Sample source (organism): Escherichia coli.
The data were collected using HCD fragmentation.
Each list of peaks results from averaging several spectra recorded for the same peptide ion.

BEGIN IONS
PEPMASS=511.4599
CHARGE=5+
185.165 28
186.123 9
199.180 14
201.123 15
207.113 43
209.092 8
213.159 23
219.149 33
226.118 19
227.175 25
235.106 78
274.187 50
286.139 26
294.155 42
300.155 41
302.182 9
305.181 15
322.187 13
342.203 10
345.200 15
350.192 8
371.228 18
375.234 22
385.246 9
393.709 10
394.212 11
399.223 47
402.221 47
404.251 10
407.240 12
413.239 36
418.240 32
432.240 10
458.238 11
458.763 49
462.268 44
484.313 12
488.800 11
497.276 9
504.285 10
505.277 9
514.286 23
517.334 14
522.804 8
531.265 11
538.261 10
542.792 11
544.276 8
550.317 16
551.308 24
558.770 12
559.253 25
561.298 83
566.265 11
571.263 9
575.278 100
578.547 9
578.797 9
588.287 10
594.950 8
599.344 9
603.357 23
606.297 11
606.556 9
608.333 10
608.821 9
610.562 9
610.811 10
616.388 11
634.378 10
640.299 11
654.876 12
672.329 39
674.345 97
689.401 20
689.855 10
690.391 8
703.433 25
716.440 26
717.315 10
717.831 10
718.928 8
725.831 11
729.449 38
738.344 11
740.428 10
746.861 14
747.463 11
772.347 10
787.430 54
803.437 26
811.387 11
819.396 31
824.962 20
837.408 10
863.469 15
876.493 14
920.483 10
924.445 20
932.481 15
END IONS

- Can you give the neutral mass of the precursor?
  With 1.00728 as the proton mass, (m/z − 1.00728) × 5 = 2552.263 Da.

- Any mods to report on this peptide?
  No modifications to list.

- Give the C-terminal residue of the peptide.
  R = arginine.

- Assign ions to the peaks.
  y3 = 375.234, y4 = 504.285, y5 = 561.298, y6 = 689.401, y6^2 = 345.200, y7 = 803.437, y7^2 = 402.221, y8^2 = 458.763, y9^2 = 522.804, y10^2 = 551.308, y11^2 = 608.333, y12^2 = 689.855, y13^2 = 746.861, b3 = 399.223, b7 = 924.445, b8^2 = 531.265, b9^2 = 588.287, b13^2 = 819.396, y5-NH3 = 544.276, y7-NH3^2 = 393.709, y9-NH3^2 = 514.286, y10-NH3^2 = 542.792, y13-NH3^2 = 738.344, b11-H2O^2 = 717.831, a3 = 371.228, internal ELWH = 566.265

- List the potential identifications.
  NQRPELWHNYNGQINKGESIR
Confidence: 0.99

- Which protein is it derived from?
  Sulfate adenylyltransferase subunit 2 (cysD, P21156), residues 162 to 182.

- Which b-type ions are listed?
  b3, b7, b8, b9 and b13.

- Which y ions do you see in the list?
  y3, y4, y5, y6, y7, y8, y9, y10, y11, y12 and y13.